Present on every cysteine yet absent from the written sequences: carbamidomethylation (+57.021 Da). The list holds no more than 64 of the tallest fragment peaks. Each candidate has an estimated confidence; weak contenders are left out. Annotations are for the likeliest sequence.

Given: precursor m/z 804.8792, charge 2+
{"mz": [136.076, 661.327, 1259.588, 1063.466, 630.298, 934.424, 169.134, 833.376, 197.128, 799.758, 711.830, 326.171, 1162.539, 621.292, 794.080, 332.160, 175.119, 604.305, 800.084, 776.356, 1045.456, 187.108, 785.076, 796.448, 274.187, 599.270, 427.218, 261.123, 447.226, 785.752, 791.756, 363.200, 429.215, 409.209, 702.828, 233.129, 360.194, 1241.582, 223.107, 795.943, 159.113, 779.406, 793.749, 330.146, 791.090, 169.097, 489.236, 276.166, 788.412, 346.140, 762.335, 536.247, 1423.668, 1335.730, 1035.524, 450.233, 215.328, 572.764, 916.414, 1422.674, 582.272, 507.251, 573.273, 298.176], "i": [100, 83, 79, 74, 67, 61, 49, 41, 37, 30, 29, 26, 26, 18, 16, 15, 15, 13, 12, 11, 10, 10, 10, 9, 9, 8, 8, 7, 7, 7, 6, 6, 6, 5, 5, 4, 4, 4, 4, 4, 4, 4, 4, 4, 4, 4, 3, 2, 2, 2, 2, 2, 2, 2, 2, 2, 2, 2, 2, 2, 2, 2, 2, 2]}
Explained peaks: 136.076 imm. Y; 159.113 a(2); 169.097 b(2)-H2O; 169.134 internal PV-CO; 175.119 y(1); 187.108 b(2); 197.128 internal PV; 233.129 internal YP-CO; 261.123 internal YP; 276.166 y(2); 326.171 internal PVE; 332.160 b(3)-H2O; 360.194 internal YPV; 363.200 y(3); 427.218 internal PVET; 429.215 b(4)-H2O; 447.226 b(4); 450.233 y(4); 489.236 internal YPVE; 507.251 y(5); 572.764 y(12)-H2O^2; 599.270 internal PVETGD; 604.305 y(6); 621.292 y(13)-H2O^2; 630.298 y(13)^2; 661.327 y(7); 702.828 y(14)-H2O^2; 711.830 y(14)^2; 776.356 y(8); 833.376 y(9); 916.414 y(10)-H2O; 934.424 y(10); 1045.456 y(11)-H2O; 1063.466 y(11); 1162.539 y(12); 1241.582 y(13)-H2O; 1259.588 y(13)
Proposed peptides: {"VSYPVETGDGPGSSTR": "very high"}
Mods: none; Formula: C67H105N19O27; Mass error: +0.7 ppm; Matched intensity: 85%; From protein: N-acetyltransferase domain-containing protein (FRAAL4900, Q0RG48); Location: 186-201; Species: Frankia alni; Order not fixed by the main ion series: V1-S2

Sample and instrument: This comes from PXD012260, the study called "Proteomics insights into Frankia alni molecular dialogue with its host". The sample is from Frankia alni ACN14a. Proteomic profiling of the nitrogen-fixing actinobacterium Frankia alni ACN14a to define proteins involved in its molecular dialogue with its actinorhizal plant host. Digest: trypsin. Which instrument? Q Exactive.